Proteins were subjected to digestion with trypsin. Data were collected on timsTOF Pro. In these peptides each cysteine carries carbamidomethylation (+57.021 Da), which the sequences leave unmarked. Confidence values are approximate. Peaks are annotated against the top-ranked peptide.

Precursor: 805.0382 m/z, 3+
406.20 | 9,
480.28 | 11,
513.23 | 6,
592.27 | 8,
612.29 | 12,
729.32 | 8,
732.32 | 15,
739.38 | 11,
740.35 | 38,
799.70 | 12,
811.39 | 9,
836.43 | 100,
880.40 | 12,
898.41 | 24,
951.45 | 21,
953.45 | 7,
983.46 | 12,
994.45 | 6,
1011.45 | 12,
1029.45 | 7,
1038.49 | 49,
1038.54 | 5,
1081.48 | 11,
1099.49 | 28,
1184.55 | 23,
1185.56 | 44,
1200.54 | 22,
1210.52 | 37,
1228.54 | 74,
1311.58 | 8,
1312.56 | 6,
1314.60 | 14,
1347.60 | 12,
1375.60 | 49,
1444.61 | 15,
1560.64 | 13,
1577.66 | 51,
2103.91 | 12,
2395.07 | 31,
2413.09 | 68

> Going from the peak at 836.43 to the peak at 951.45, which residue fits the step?
Gap: 115.02 | Match: aspartate (D) | Residue mass: 115.03

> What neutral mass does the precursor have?
A neutral mass of 2412.093 Da follows from (m/z − 1.00728) × 3.

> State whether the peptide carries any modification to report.
No, none.

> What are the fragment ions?
y4 480.28
y6 +CV 739.38
y7 +P 836.43
y8 +D 951.45
y9 +S 1038.49
y10 +F 1185.56
y11 +E 1314.60
b4 513.23
b5 +V 612.29
b6 +Q 740.35
b7 +A 811.39
b7^2 406.20
b8 +S 898.41
b10 +NS 1099.49
b11 +E 1228.54
b12 +F 1375.60
b14 +SD 1577.66
b19 2103.91
b8-18 880.40
b9-18 994.45
b10-18 1081.48
b11-18 1210.52
b13-18 1444.61
b14-17 1560.64
a11 1200.54
a12 1347.60
p 2413.09

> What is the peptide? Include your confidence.
KSCHVQASNSEFSDPCVGIYK
Reliability: 99%

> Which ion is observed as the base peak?
The peak at m/z 836.43 comes from y7, that is, the last 7 residues (PCVGIYK), charge 1+.

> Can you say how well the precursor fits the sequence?
The error is +3.7 ppm, given a calculated m/z of 805.0352.

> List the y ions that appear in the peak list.
y4, y6, y7, y8, y9, y10 and y11.